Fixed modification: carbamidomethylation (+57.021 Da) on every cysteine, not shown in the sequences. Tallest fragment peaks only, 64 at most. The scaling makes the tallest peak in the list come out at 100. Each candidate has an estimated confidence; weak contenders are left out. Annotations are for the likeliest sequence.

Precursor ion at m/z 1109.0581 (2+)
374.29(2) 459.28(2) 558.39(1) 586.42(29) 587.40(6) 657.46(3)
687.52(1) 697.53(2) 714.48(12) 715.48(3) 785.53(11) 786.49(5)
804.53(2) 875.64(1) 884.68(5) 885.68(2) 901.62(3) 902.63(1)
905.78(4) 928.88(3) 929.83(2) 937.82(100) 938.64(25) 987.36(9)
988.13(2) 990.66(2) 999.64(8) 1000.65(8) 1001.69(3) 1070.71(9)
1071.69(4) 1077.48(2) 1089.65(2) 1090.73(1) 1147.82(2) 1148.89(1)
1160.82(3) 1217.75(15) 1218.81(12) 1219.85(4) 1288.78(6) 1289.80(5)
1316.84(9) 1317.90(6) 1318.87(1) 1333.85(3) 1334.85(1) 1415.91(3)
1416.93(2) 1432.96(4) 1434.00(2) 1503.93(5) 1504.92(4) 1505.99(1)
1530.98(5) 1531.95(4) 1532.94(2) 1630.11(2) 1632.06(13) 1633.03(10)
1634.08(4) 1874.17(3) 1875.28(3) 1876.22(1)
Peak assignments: [(374.29, "y3 +QAR"), (586.42, "y5 +PD"), (714.48, "y6 +Q"), (785.53, "y7 +A"), (884.68, "y8 +V"), (999.64, "y9 +D"), (1070.71, "y10 +A"), (1217.75, "y11 +F"), (1316.84, "y12 +V"), (1415.91, "y13 +V"), (1530.98, "y14 +D"), (1630.11, "y15 +V"), (1874.17, "y17 +PM(ox)"), (937.82, "y17^2"), (987.36, "y18^2 +V"), (687.52, "b6"), (901.62, "b8 +DV"), (1000.65, "b9 +V"), (1147.82, "b10 +F"), (1218.81, "b11 +A"), (1333.85, "b12 +D"), (1432.96, "b13 +V"), (1503.93, "b14 +A"), (1632.06, "b15 +Q"), (697.53, "y6-NH3"), (587.40, "y5 13C"), (715.48, "y6 13C"), (786.49, "y7 13C"), (885.68, "y8 13C"), (902.63, "b8 13C"), (1001.69, "b9 13C"), (1071.69, "y10 13C"), (1148.89, "b10 13C"), (1219.85, "b11 13C"), (1317.90, "y12 13C"), (1334.85, "b12 13C"), (1416.93, "y13 13C"), (1434.00, "b13 13C"), (1504.92, "b14 13C"), (1531.95, "y14 13C"), (1633.03, "b15 13C"), (1875.28, "y17 13C")]
First choice: MLVPM(ox)VDVVFADVAQPDQAR
Confidence in the match: near certain, 98%
PTMs: oxidation on M5 | Calculated mass: 2216.0970 Da | Source protein: rRNA 2'-O-methyltransferase fibrillarin (CHLRE_02g077300v5, A8IA86) | Residues: 219-238 | Stretches of unproven order: M1-L2, P4-M5, P16-D17, Q18-R20

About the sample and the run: The specimen is from Chlamydomonas reinhardtii. Recorded for this sample: material: cells; extract: anti-FLAG co-immunoprecipitate, gel band, in-gel trypsin digest. Digestion: trypsin. Acquired on LTQ Orbitrap with CID. Fragment tolerance: 0.5 m/z.